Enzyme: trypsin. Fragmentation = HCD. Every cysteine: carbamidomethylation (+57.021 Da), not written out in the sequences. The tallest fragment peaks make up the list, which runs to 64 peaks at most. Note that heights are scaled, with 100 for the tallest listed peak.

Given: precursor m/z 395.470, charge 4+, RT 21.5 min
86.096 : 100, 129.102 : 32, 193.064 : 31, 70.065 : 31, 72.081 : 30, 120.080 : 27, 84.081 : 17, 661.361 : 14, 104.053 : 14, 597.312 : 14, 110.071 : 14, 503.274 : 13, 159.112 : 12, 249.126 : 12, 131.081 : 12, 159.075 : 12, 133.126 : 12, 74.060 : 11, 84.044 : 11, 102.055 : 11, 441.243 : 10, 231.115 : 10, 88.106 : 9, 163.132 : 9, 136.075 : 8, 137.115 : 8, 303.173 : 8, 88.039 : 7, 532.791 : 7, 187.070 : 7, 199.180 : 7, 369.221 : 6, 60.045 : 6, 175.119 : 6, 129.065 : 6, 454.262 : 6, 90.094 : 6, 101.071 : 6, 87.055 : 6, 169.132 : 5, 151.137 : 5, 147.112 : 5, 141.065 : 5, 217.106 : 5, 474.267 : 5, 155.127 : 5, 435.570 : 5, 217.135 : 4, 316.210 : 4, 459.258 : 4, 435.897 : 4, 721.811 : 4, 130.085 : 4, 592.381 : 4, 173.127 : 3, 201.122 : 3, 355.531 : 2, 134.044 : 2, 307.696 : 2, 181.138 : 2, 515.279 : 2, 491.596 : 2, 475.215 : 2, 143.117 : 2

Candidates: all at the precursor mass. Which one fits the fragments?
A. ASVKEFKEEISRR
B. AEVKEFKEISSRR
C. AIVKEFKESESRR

Result: A, ASVKEFKEEISRR. In terms of matched b and y ions, the counts are 11 for A, 2 for B and 2 for C.

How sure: firm
Fragment ions:
  175.119 y1
  459.258 y7^2
  532.791 y8^2
  355.531 y8^3
  597.312 y9^2
  661.361 y10^2
  441.243 y10^3
  474.267 y11^3
  503.274 y12^3
  159.075 b2
  515.279 b5
  141.065 b2-18
  131.081 a2
  173.127 int IS-28
  201.122 int IS
  60.045 imm. S
  72.081 imm. V
  84.044 imm. E-18
  84.081 imm. K-17
  86.096 imm. L/I
  102.055 imm. E
  120.080 imm. F